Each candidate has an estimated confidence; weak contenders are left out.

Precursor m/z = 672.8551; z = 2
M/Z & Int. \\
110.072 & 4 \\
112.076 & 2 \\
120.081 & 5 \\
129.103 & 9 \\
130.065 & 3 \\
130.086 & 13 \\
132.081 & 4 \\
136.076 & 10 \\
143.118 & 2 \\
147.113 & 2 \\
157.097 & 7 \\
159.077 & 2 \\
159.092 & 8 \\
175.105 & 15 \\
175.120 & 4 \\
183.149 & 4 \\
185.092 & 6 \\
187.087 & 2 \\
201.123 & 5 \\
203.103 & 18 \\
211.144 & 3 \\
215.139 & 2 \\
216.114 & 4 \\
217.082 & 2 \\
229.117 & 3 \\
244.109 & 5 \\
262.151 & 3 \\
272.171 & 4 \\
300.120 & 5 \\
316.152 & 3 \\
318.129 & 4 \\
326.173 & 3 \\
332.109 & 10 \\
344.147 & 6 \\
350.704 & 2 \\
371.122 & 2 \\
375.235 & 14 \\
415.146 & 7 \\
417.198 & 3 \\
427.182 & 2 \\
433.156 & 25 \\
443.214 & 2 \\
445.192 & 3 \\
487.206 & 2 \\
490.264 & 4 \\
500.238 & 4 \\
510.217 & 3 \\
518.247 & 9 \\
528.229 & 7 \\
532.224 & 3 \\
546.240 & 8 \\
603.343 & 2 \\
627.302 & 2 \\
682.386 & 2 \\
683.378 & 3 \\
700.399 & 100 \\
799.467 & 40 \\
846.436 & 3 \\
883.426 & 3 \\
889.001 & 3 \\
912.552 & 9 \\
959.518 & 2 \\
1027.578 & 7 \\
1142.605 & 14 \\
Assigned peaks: 700.399 (y6), 799.467 (y7), 433.156 (b4), 203.103 (b2), 175.105 (a2), 1142.605 (y10), 375.235 (y3), 332.109 (internal-TDD), 912.552 (y8), 518.247 (a5), 546.240 (b5), 415.146 (b4-18), 528.229 (b5-18), 1027.578 (y9), 185.092 (b2-18), 344.147 (internal-DDI), 300.120 (b3-18), 201.123 (internal-IS), 175.120 (y1), 318.129 (b3), 183.149 (internal-PI-28), 490.264 (y4), 445.192 (internal-TDDI), 683.378 (y6-17), 211.144 (internal-PI), 229.117 (internal-DI), 326.173 (internal-PID), 316.152 (internal-DIS), 262.151 (y2), 682.386 (y6-18), 603.343 (y5), 627.302 (b6-18), 350.704 (y6^2+), 217.082 (internal-TD), 443.214 (internal-DDIV)
Top hit: TTDDIVPIDISR, 0.99
Chemical formula: C57H97N15O22
Cleavages seen: 10 of 11
Observed mass: 1343.696 Da
Residues the ladder does not order: none

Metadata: The sample material stems from Maribacter sp. MAR_2009_72. The sample: strain: MAR_2009_72 (DSM 29384); material: cells; medium: HaHa_100V with 0.3 g/L casamino acids; treatment: galactose; dose: 2 g/L; time: harvest at OD600 0.25. Peptides were generated by digestion with trypsin. The fragmentation method was HCD, and the measurements were made on Q Exactive HF.